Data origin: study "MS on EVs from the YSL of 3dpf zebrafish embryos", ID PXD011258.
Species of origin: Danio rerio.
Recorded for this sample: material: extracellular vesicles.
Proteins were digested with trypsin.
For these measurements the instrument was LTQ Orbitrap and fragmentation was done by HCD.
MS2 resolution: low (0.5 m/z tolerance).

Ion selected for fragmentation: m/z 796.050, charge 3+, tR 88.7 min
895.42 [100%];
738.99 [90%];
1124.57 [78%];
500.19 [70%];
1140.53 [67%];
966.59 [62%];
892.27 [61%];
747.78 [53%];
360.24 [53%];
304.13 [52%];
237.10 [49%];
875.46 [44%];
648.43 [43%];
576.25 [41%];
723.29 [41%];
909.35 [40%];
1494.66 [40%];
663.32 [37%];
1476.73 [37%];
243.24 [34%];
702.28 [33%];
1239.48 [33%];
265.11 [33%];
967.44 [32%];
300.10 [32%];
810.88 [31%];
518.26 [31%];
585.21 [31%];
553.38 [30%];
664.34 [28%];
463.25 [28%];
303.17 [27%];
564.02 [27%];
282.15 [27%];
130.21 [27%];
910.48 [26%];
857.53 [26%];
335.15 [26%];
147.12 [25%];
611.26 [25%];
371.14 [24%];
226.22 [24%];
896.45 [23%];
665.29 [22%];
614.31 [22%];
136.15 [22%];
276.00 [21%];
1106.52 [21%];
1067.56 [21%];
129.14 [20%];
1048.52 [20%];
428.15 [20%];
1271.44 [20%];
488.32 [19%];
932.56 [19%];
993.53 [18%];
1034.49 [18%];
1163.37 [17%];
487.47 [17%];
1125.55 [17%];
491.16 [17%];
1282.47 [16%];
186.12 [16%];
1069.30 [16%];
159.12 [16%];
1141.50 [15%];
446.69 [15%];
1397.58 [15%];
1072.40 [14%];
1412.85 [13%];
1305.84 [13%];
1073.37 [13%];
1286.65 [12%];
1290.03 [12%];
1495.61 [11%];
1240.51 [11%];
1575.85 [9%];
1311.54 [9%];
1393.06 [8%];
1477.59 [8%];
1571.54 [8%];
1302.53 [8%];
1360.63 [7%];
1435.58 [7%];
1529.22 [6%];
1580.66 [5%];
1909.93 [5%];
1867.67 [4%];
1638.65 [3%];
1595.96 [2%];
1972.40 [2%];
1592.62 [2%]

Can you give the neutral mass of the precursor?
M = (m/z − 1.00728) × 3 = 2385.128 Da.

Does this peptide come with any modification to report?
Yes, it has carbamidomethylation on C20.

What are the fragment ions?
147.12  y1
303.17  y3
463.25  y4
576.25  y5
723.29  y6
895.42  y8
966.59  y9
1067.56  y10
1124.57  y11
1282.47  y13
1397.58  y14
1494.66  y15
747.78  y15 2+
265.11  b2
892.27  b8
446.69  b8 2+
1592.62  b16
129.14  y1-H2O
1106.52  y11-H2O
738.99  y15-H2O 2+
1302.53  b13-NH3
237.10  a2
136.15  imm. Y
896.45  y8 13C
967.44  y9 13C
1125.55  y11 13C
1495.61  y15 13C

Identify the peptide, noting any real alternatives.
* TYNTNAQVPDSAGTATAFLC(cam)GVK (0.99)

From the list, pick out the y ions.
y1, y3, y4, y5, y6, y8, y9, y10, y11, y13, y14 and y15.

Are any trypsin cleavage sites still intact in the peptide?
Count: 0.

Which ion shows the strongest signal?
At m/z 895.42: y8, corresponding to the last 8 residues (TAFLCGVK), charge 1+.

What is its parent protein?
Alkaline phosphatase (alpl, F1Q5B5), residues 137 to 159.